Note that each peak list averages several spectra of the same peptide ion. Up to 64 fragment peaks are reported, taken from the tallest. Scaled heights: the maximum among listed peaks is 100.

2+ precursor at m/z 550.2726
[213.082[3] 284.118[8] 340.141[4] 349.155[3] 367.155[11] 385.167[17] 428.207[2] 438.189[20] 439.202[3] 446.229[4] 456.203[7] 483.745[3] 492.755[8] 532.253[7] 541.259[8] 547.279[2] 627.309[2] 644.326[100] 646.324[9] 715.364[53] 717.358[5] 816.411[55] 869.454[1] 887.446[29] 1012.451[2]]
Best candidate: DPATAPTVGDR
Posterior probability: 0.99
Other candidates: nothing close
Elemental formula: C45H74N14O18
Calculated mass: 1098.5306 Da
Intensity explained: 90%
Bond coverage: 7 of 10
Assignments:
mz,ion
446.229,y4
547.279,y5
644.326,y6
715.364,y7
816.411,y8
887.446,y9
492.755,y10^2
213.082,b2
284.118,b3
385.167,b4
456.203,b5
483.745,y10-H2O^2
367.155,b4-H2O
438.189,b5-H2O
428.207,a5
541.259,precursor-H2O^2

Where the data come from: Taxon: Zea mays. Method used for fragmentation: CID.